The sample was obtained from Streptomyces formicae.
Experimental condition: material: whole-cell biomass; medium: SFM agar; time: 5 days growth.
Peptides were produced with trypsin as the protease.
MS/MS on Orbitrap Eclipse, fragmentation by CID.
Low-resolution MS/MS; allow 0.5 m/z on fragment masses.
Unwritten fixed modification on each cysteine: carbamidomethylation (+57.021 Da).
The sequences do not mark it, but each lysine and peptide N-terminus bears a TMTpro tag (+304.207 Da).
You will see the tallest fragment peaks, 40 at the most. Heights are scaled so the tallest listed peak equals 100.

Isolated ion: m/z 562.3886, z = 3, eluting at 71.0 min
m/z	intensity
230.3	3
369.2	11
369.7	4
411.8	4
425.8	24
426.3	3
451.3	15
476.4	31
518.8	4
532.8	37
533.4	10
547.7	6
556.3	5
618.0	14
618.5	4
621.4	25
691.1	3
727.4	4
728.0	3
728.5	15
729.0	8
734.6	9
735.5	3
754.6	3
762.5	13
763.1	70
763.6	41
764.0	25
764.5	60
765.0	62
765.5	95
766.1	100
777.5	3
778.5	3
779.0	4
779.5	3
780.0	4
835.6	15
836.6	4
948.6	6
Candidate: KITIGIK
Match confidence: 0.99
Other contenders: none
Mods: only the fixed ones | Molecular formula: C60[13C]21H144N12[15N]6O18 | Calculated mass: 1684.1433 Da | Error: +0.4 ppm | Matched intensity: 26% | Observed mass: 1684.144 Da | Stretches of unproven order: G5-I6
Identified fragments: 532.8: b(4)(2+), 476.4: b(3)(2+), 621.4: y(3), 425.8: b(2)(2+), 451.3: y(1), 835.6: y(5), 618.0: b(6)(2+), 369.2: b(1)(2+), 734.6: y(4), 948.6: y(6), 836.6: y(5) 13C, 735.5: y(4) 13C